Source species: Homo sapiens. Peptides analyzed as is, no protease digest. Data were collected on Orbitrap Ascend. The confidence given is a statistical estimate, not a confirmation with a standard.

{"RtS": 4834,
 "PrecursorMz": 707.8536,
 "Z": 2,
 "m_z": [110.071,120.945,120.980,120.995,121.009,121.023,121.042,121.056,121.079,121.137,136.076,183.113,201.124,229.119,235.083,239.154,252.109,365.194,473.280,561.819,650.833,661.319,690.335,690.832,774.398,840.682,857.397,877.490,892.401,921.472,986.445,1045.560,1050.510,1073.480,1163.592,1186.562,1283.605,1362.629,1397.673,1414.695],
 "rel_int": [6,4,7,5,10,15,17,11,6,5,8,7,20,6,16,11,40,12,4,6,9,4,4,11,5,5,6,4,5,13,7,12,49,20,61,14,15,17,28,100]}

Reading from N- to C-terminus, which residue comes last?
Leucine or isoleucine, i.e. L/I.

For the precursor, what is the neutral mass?
Result 1413.693 Da; calc: (m/z − 1.00728) × 2.

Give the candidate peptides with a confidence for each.
NHLEFLRDEEL
Match probability: 0.99

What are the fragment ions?
110.071,Imm-H
235.083,b(2)-NH3
252.109,b(2)
365.194,b(3)
650.833,y(10)²⁺
661.319,y(5)
774.398,y(6)
921.472,y(7)
1050.510,y(8)
1163.592,y(9)
1283.605,b(10)
1414.695,prec

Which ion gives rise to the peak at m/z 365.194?
The m/z 365.194 peak is b(3), meaning the first 3 residues (NHL), charge 1+.